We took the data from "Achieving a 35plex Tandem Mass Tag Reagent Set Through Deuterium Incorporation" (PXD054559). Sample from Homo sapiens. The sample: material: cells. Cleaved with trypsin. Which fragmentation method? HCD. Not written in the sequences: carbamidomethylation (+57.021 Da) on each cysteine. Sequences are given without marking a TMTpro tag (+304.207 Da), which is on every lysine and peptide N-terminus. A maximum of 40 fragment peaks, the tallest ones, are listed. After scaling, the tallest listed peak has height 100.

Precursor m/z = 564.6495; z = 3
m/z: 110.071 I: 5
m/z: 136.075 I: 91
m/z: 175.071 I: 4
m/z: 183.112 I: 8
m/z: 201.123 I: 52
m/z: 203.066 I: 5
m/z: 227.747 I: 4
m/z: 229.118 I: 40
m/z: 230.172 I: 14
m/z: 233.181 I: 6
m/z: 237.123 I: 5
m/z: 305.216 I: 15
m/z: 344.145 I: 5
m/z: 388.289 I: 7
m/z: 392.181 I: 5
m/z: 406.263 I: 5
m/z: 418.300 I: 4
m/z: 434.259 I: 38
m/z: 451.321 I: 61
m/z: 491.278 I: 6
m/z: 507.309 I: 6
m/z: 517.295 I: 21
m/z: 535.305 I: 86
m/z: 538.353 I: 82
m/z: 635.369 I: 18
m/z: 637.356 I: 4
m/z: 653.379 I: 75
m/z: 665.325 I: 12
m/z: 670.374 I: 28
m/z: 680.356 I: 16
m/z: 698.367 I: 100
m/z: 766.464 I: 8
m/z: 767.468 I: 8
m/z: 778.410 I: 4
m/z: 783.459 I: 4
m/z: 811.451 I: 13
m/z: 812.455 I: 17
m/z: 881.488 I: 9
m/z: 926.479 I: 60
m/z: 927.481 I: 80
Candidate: ETYLDLDSK [99%]
Precursor error: -0.5 ppm
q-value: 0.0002
From protein: Structural maintenance of chromosomes protein 6 (SMC6, Q96SB8)
Position in protein: 900-908
Organism: Homo sapiens
Measured neutral mass: 1690.927 Da
Residues the ladder does not order: none
Peak labels: 451.321 y1; 538.353 y2; 653.379 y3; 766.464 y4; 881.488 y5; 434.259 b1; 535.305 b2; 698.367 b3; 811.451 b4; 926.479 b5; 635.369 y3-H2O; 517.295 b2-H2O; 680.356 b3-H2O; 406.263 a1; 507.309 a2; 670.374 a3; 783.459 a4; 175.071 internal DS-CO; 201.123 internal LD-CO; 203.066 internal DS; 229.118 internal LD; 344.145 internal DLD; 392.181 internal YLD; 136.075 Y immonium; 305.216 whole tag